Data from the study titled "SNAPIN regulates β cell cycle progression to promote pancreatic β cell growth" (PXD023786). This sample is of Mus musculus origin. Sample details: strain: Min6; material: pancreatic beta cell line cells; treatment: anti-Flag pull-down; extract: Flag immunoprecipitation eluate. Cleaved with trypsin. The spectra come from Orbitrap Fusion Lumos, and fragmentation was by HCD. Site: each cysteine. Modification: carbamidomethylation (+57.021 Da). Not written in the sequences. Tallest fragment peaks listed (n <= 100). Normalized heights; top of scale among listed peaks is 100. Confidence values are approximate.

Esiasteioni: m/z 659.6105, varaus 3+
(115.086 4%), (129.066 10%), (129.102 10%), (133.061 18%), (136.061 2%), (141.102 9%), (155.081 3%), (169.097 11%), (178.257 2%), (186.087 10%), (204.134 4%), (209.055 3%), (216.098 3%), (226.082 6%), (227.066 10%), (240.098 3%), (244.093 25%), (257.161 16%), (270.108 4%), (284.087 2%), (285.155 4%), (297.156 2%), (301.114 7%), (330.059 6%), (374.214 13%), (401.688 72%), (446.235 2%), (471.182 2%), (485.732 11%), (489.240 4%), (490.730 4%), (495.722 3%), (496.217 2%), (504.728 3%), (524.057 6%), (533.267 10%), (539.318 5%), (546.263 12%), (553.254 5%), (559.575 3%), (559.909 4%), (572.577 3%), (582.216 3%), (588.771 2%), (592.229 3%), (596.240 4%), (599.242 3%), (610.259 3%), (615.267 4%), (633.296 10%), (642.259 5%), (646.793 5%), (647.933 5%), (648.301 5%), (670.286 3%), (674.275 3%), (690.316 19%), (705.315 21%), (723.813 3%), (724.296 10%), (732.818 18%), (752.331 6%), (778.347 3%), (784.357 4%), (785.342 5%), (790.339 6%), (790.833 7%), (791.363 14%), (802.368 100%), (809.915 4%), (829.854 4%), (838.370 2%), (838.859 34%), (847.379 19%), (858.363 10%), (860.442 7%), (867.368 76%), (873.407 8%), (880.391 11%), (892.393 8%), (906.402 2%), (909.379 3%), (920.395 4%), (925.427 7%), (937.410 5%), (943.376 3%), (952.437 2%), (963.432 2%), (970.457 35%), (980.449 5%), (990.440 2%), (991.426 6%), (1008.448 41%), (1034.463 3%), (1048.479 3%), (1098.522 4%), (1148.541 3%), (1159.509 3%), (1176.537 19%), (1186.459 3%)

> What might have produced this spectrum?
DQGPDGDRDTETGSGDAAGR [very strong, 99%]

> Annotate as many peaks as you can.
y4 (374.214), y5 (489.240), y6 (546.263), y7 (633.296), y8 (690.316), y9 (791.363), y13^2 (646.793), y15^2 (732.818), y16^2 (790.339), y17^2 (838.859), y17^3 (559.575), y18^2 (867.368), b2 (244.093), b3 (301.114), b11 (1186.459), y15-H2O^2 (723.813), y17-H2O^2 (829.854), y18-H2O^2 (858.363), b2-H2O (226.082), b2-NH3 (227.066), b3-NH3 (284.087), a2 (216.098), int GPD (270.108), y17^3+i (559.909)
Apparently also in the isolation window: GAGVNSEHQGAPAPGDSNQGK [z=3] - b2 (129.066), b3 (186.087), y2 (204.134), b4 (285.155), y4 (446.235), y5 (533.267), y7 (705.315), b8 (752.331), y8 (802.368), y9 (873.407), b9 (880.391), b10 (937.410), y10 (970.457), b11 (1008.448), y12 (1098.522), b13 (1176.537)